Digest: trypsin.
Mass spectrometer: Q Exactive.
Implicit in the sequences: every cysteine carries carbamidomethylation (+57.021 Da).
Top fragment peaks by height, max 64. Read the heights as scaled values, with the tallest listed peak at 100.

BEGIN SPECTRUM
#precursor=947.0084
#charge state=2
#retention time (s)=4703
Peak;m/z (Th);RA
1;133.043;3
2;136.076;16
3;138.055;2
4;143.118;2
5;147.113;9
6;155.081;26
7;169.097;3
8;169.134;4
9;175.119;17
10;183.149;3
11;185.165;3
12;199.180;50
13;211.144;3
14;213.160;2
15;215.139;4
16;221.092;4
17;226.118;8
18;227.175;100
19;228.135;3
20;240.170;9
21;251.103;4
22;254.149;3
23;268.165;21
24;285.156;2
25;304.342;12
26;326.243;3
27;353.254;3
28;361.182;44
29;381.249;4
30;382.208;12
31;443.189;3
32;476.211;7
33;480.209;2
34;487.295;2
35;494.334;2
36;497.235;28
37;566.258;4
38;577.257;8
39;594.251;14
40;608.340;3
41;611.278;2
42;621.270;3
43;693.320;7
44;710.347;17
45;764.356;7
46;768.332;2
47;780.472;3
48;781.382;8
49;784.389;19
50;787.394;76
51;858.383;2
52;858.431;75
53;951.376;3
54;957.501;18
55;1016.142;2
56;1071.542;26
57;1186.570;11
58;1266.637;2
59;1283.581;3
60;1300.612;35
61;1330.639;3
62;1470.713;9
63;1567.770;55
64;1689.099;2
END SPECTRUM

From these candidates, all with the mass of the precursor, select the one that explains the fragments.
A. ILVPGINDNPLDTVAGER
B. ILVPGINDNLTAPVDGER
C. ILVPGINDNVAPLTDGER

The peptide is ILVPGINDNVAPLTDGER (C).

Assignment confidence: 0.99
Assigned peaks: 227.175: b(2), 787.394: y(7), 858.431: y(8), 1567.770: y(15), 199.180: a(2), 361.182: y(3), 1300.612: y(12), 497.235: PGIND internal, 1071.542: y(10), 155.081: PG internal, 268.165: PGI internal, 784.389: y(15)^2, 957.501: y(9), 175.119: y(1), 382.208: PGIN internal, 1186.570: y(11), 1470.713: y(14), 577.257: y(5), 476.211: y(4), 381.249: VAPL internal, 215.139: LT internal, 1283.581: y(12)-NH3, 326.243: b(3), 185.165: LV-CO internal, 183.149: PL-CO internal, 228.135: IN internal, 254.149: VPG internal, 169.097: AP internal, 443.189: NDNV internal, 211.144: PL internal, 213.160: LV internal, 611.278: PGINDN internal, 285.156: GIN internal